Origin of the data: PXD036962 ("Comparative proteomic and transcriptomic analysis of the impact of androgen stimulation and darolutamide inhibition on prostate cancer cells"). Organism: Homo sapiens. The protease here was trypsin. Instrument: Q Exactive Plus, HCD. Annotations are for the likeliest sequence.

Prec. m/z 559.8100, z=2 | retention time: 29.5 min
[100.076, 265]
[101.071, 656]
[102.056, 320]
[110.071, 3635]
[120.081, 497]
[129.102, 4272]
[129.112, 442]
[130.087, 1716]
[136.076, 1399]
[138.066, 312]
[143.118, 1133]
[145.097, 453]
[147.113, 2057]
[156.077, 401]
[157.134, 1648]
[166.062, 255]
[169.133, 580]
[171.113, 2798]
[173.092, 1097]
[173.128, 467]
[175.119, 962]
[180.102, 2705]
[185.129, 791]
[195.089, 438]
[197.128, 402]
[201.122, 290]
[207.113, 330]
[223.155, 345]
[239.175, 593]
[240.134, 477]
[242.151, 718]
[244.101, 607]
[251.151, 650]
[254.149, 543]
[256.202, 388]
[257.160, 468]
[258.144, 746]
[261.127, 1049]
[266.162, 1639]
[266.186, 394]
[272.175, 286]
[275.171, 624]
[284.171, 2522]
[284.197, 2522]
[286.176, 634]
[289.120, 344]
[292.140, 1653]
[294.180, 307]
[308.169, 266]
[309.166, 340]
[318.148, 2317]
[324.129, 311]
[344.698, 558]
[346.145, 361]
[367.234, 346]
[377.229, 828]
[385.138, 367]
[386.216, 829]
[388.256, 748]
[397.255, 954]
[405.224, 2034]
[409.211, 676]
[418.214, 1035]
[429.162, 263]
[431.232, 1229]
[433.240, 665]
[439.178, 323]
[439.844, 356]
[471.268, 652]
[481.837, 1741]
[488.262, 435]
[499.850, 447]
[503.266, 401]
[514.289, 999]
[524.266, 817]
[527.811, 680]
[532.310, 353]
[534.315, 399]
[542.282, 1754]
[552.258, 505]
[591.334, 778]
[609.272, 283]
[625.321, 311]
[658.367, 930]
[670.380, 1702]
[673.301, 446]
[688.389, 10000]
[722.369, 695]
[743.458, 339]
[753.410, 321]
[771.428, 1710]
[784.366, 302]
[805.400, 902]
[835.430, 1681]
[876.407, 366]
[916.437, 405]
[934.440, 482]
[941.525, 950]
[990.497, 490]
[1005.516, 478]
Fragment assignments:
y1: 147.113
y2: 284.171
y3: 397.255
y4: 534.315
y5: 591.334
y6: 688.389
y6^2: 344.698
y7: 835.430
y7^2: 418.214
y9^2: 503.266
b2: 171.113
b3: 284.197
b4: 431.232
b7: 722.369
y1-18: 129.102
y1-17: 130.087
y2-18: 266.162
y7-64: 771.428
y7-64^2: 386.216
y9-64: 941.525
y9-64^2: 471.268
b3-18: 266.186
b4-64: 367.234
b7-64: 658.367
a2: 143.118
a3: 256.202
p-64^2: 527.811
internal-PGH: 292.140
internal-GHI: 308.169
internal-GIM(ox): 318.148
internal-PGHI: 405.224
internal-M(ox)PGH: 439.178
internal-PGHIH: 542.282
H immonium: 110.071
Peptide: IGIM(ox)PGHIHK
ID confidence: 99%
Modified residues: oxidation on M4
Explained intensity: 58%
Protein: Succinate--CoA ligase [ADP/GDP-forming] subunit alpha, mitochondrial (SUCLG1, P53597)
Protein's organism: Homo sapiens
Observed mass: 1117.605 Da
Order not shown by the fragments: none